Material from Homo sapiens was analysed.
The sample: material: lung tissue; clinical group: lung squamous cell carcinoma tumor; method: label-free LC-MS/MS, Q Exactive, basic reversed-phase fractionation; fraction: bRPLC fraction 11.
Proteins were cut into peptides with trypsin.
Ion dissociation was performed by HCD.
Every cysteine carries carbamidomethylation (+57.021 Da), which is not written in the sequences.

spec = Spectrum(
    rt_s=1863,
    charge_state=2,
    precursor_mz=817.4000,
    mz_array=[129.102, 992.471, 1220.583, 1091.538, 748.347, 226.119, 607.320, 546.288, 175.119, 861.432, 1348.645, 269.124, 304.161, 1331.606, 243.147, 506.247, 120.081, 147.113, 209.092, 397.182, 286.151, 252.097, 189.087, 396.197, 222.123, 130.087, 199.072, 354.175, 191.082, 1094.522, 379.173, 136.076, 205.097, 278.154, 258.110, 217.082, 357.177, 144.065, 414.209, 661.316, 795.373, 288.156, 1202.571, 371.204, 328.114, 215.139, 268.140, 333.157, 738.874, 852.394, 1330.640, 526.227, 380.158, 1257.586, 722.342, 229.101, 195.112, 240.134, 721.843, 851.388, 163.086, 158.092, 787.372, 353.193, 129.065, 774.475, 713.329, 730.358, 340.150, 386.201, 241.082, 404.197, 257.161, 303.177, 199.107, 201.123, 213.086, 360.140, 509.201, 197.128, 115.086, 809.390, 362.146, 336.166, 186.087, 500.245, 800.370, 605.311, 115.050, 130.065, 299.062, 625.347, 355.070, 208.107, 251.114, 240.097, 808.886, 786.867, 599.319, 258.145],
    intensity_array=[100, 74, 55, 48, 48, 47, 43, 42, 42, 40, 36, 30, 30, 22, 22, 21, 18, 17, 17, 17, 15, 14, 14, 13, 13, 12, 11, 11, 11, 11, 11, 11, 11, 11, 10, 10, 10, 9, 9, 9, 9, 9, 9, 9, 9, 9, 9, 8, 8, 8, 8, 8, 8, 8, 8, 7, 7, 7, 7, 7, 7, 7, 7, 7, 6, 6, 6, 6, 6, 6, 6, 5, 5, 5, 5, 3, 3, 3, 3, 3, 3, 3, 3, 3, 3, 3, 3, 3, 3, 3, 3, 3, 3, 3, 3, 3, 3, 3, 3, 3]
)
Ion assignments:
992.471 y8
1220.583 y10
1091.538 y9
748.347 y6
546.288 y4
175.119 y1
861.432 y7
1348.645 y11
269.124 b2-NH3
304.161 y2
1331.606 y11-NH3
397.182 b3-NH3
286.151 b2
396.197 b3-H2O
258.110 int. QE
357.177 int. QEV
414.209 b3
661.316 y5
1202.571 y10-H2O
268.140 b2-H2O
738.874 y12 2+
1330.640 b11
526.227 b4-NH3
158.092 y1-NH3
730.358 y12-NH3 2+
386.201 int. KQE
257.161 int. KQ
201.123 int. IS
809.390 prec-NH3 2+ isotope
240.097 int. QE-H2O
808.886 prec-NH3 2+
Leading candidate: [Carbamyl]-NKQEVMISDLEER
Confidence: confident, 99%
Chemical formula: C66H112N20O26S | Backbone bonds with an ion: 11 of 12 | Protein match: Myosin-10 (MYH10, P35580) | Species: Homo sapiens